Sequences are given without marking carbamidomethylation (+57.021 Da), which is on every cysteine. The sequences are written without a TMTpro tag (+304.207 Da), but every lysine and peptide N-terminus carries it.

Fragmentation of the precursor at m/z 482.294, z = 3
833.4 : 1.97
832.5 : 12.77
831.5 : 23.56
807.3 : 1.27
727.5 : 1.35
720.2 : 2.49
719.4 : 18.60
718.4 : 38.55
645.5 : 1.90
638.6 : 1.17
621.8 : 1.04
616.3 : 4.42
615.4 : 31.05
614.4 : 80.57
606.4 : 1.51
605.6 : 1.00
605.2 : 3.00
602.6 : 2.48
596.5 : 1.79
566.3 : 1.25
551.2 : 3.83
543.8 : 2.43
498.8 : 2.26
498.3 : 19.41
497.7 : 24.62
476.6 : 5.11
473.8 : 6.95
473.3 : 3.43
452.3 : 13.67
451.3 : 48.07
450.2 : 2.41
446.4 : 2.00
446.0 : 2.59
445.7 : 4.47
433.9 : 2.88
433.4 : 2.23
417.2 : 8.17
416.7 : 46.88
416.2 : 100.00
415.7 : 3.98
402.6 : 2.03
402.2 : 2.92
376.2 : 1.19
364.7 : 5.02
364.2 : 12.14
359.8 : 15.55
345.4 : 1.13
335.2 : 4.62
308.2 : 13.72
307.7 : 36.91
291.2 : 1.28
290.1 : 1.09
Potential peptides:
* NGELIYK [0.99]
Modifications: only the fixed ones; Explained intensity: 73%; Backbone bonds with an ion: 4 of 6; From protein: Putative sugar binding secreted protein (KY5_2940, A0A291Q8S2); Location: 238-244; Species: Streptomyces formicae; Neutral mass: 1443.860 Da; Stretches of unproven order: N1-E3
Annotation: 451.3 is y1, 614.4 is y2, 307.7 is y2^2, 364.2 is y3^2, 605.2 is b3, 718.4 is b4, 359.8 is b4^2, 831.5 is b5, 416.2 is b5^2, 497.7 is b6^2, 433.4 is y1-H2O, 452.3 is y1 isotope, 615.4 is y2 isotope, 719.4 is b4 isotope, 832.5 is b5 isotope

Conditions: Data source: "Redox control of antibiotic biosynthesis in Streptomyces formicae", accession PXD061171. The origin of the sample is Streptomyces formicae. Experimental condition: material: whole-cell biomass; medium: SFM agar; time: 5 days growth. Cleavage enzyme: trypsin. How were the spectra acquired? On Orbitrap Eclipse, using CID. Expect fragment mass errors of up to 0.5 m/z.